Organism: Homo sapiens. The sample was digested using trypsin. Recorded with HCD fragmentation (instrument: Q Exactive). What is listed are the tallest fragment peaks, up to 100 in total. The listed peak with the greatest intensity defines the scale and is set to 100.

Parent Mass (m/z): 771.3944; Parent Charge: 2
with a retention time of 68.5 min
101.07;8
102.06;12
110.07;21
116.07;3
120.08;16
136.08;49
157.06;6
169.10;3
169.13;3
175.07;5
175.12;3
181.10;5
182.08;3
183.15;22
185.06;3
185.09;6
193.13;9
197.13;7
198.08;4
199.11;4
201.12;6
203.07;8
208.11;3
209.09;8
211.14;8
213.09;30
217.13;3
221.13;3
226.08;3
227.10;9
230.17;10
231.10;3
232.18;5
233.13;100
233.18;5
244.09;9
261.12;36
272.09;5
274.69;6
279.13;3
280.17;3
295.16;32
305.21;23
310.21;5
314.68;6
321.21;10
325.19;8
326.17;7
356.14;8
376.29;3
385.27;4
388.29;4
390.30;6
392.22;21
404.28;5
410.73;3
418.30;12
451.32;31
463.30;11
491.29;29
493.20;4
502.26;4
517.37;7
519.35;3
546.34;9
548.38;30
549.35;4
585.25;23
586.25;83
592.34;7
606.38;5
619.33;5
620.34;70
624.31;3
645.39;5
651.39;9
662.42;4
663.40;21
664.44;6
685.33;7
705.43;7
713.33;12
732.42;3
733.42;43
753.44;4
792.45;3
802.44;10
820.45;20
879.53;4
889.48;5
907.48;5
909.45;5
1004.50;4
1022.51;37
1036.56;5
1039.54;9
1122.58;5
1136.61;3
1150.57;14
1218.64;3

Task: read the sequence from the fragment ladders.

The precursor sits at m/z 771.3944 with charge 2+, so the neutral mass is 1540.774 Da.

b ladder, read from the N-terminal end, beginning with a proton (1.007):
b1 491.29: +490.28 = W with the terminal +304.21
b2 620.34: +129.05 = E
b3 733.42: +113.08 = L/I
b4 820.45: +87.03 = S
b5 907.48: +87.03 = S
b6 1022.51: +115.03 = D
b7 1150.57: +128.06 = Q
Delta (MH+ - H2O - last b): 373.20 = unidentified residues

Putting the steps together: (+304.21)-WELSSDQ[373.20]. This is not a full sequence. Any L could be I.

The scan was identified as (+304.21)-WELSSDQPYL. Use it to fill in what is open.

- PYL: calculated 373.200, observed 373.20
The whole peptide comes to 1540.773 Da, against 1540.774 measured.

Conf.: firm
Identified fragments: 101.07 = immonium Q, 102.06 = immonium E, 136.08 = immonium Y, 295.16 = y2, 305.21 = tag ion, 392.22 = y3, 463.30 = a1, 491.29 = b1, 502.26 = y4-H2O, 592.34 = a2, 620.34 = b2, 705.43 = a3, 733.42 = b3, 792.45 = a4, 802.44 = b4-H2O, 820.45 = b4, 889.48 = b5-H2O, 907.48 = b5, 1004.50 = b6-H2O, 1022.51 = b6, 1122.58 = a7, 1150.57 = b7